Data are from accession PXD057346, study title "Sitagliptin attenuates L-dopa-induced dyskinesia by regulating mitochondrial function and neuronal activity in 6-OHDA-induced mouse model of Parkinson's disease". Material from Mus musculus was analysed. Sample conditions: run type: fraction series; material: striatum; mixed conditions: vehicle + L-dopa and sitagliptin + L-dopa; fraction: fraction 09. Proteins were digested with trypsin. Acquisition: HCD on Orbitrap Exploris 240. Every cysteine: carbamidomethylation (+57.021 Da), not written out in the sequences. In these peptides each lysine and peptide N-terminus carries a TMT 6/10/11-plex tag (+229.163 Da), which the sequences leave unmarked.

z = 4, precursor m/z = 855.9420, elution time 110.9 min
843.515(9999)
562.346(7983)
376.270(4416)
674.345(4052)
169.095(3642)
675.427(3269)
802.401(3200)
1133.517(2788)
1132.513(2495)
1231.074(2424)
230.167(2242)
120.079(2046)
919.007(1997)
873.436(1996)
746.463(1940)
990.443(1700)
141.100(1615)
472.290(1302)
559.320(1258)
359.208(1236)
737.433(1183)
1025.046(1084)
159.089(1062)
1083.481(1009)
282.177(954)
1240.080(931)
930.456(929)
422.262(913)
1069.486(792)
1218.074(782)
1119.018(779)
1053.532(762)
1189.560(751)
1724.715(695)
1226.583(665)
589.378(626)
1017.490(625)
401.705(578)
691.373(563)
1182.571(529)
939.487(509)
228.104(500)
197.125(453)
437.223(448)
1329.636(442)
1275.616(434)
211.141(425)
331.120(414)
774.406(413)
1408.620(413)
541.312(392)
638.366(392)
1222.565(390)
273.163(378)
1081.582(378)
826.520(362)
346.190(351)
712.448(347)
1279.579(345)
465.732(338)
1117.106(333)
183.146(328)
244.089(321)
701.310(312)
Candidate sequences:
#1 ELSDQAGSDFENSDVRWVITVPAIWK (prob. 99%)
Chemical formula: C149[13C]8H240N36[15N]2O47 | Theoretical neutral mass: 3419.7767 Da | Error: -11.0 ppm | Bonds covered: 21 of 25 | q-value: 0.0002 | Species: Mus musculus
Fragment assignments: 120.079 is F immonium, 141.100 is int. PA-28, 159.089 is W immonium, 169.095 is int. PA, 197.125 is int. VP, 230.167 is cleaved tag, 244.089 is int. DQ, 273.163 is y2-17^2+, 282.177 is int. PAI, 331.120 is int. SDQ, 359.208 is b1, 376.270 is y1, 422.262 is y5^2+, 472.290 is b2, 541.312 is b3-18, 559.320 is b3, 562.346 is y2, 674.345 is b4, 675.427 is y3, 746.463 is y4, 774.406 is a5, 802.401 is b5, 843.515 is y5, 873.436 is b6, 930.456 is b7, 990.443 is b16^2+, 1017.490 is b8, 1083.481 is b17^2+, 1132.513 is b9, 1133.517 is b9 M+1, 1189.560 is b19^2+, 1231.074 is b20-18^2+, 1240.080 is b20^2+, 1279.579 is b10, 1329.636 is b22-17^2+, 1408.620 is b11, 1724.715 is b14